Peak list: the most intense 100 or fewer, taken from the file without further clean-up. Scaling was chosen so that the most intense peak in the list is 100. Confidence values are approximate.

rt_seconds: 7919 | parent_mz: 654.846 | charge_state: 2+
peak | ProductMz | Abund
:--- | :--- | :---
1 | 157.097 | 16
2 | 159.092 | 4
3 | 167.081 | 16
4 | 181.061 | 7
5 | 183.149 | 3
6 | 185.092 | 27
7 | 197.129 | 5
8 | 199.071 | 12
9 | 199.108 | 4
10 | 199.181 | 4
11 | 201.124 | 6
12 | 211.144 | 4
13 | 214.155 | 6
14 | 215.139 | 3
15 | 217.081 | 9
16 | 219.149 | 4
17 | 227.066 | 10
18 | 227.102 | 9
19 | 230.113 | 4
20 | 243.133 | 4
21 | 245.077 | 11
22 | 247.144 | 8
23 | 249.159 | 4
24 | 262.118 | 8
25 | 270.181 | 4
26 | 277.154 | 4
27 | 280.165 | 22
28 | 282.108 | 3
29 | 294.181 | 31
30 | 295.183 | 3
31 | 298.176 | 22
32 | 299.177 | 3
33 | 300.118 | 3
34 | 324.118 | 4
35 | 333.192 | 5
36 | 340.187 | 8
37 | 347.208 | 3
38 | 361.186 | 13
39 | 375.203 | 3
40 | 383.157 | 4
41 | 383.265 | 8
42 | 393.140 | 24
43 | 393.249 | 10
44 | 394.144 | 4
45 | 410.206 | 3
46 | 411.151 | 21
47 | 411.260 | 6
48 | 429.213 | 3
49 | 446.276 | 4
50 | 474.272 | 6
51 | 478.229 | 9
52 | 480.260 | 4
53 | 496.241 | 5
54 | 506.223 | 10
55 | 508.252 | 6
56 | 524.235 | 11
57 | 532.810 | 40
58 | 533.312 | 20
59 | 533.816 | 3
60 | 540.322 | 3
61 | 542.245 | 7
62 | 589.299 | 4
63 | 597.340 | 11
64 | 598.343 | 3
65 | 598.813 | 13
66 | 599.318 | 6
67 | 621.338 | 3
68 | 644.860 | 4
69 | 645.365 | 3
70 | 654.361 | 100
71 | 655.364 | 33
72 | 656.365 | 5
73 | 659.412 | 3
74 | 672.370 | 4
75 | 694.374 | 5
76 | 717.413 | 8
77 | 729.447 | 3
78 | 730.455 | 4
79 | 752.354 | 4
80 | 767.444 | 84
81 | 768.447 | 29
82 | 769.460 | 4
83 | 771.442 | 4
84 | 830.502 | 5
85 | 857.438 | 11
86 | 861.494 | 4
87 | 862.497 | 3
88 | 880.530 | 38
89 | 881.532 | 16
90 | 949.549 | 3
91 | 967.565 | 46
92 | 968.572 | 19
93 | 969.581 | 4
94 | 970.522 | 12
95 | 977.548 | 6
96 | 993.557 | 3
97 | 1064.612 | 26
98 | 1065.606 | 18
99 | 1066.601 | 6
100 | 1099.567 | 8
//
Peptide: EDPSLIGGFVFK (0.99)
Mods: none; Bond coverage: 8 of 11; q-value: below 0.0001; From protein: ATP synthase subunit delta (atpH, O67527); Position in protein: 147-158
Peak identities: 157.097 internal-PS-CO | 167.081 internal-PS-H2O | 185.092 internal-PS | 201.124 internal-SL | 217.081 a2 | 219.149 internal-FV-CO | 227.066 b2-H2O | 245.077 b2 | 247.144 internal-FV | 262.118 internal-GGF | 277.154 y2-NH3 | 280.165 internal-PSL-H2O | 282.108 internal-DPS-H2O | 294.181 y2 | 295.183 y2 M+1 | 298.176 internal-PSL | 299.177 internal-PSL M+1 | 300.118 internal-DPS | 324.118 b3-H2O | 361.186 internal-GGFV | 375.203 internal-IGGF | 393.249 y3 | 411.151 b4-H2O | 411.260 internal-PSLI | 524.235 b5-H2O | 532.810 y10 2+ | 533.312 y10 2+ M+1 | 533.816 y10 2+ M+2 | 540.322 y4 | 542.245 b5 | 597.340 y5 | 598.343 y5 M+1 | 767.444 y7 | 768.447 y7 M+1 | 880.530 y8 | 881.532 y8 M+1 | 949.549 y9-H2O | 967.565 y9 | 968.572 y9 M+1 | 969.581 y9 M+2 | 1064.612 y10
Another precursor seems to contribute: LPELYADFLTK [z=2] - 211.144 b2 | 340.187 b3 | 694.374 y6 | 857.438 y7 | 970.522 y8 | 1099.567 y9

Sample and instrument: Organism of origin: Aquifex aeolicus. Sample conditions: strain: VF5; material: cells; medium: SME mineral medium with thiosulfate under H2/CO2; time: late exponential phase; extract: total protein extract (5% SDS), S-Trap digestion. Digest: trypsin. MS2 spectra: HCD, acquired on Q Exactive.